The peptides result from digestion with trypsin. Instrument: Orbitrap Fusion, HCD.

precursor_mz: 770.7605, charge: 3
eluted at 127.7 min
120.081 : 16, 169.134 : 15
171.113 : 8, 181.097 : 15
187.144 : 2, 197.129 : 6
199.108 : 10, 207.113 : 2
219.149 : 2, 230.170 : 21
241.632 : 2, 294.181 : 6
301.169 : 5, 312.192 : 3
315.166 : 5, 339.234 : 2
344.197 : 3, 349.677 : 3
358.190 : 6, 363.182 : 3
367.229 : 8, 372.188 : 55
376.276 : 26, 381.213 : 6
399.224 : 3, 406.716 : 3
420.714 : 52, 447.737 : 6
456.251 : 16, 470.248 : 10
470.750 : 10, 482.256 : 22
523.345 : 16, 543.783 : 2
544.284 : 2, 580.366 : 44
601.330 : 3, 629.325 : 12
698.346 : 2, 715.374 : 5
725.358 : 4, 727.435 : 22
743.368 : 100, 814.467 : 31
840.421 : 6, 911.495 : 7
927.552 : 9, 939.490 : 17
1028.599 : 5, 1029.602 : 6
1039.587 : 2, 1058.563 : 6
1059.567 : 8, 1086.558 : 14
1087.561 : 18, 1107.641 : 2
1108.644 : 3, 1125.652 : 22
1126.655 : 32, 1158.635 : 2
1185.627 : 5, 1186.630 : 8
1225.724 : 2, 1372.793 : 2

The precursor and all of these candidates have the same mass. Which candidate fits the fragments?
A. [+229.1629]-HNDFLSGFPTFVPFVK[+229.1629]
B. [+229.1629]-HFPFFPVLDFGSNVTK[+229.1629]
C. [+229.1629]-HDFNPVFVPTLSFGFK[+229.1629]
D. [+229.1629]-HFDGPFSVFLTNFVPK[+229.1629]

The answer is C. b and y ions that find a matching peak: 4 for A, 2 for B, 22 for C and 4 for D.

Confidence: high
Peak assignments: imm(F) = 120.08, internal-PV-CO = 169.13, internal-PT-CO = 171.11, internal-PT-H2O = 181.10, internal-PV = 197.13, internal-PT = 199.11, tag ion = 230.17, b2(2+) = 241.63, internal-PTL-H2O = 294.18, internal-PTL = 312.19, b3(2+) = 315.17, a1 = 339.23, internal-PVF = 344.20, b4-H2O(2+) = 363.18, b1 = 367.23, b4(2+) = 372.19, y1 = 376.28, y5-NH3(2+) = 399.22, b5(2+) = 420.71, b6(2+) = 470.25, b6(2+) 13C = 470.75, b2 = 482.26, y2 = 523.35, b7(2+) = 543.78, b7(2+) 13C = 544.28, y3 = 580.37, a3 = 601.33, b3 = 629.33, a4 = 715.37, b4-H2O = 725.36, y4 = 727.44, b4 = 743.37, y5 = 814.47, b5 = 840.42, a6 = 911.50, y6 = 927.55, b6 = 939.49, y7 = 1028.60, y7 13C = 1029.60, a7 = 1058.56, a7 13C = 1059.57, b7 = 1086.56, b7 13C = 1087.56, y8-H2O = 1107.64, y8 = 1125.65, b8 = 1185.63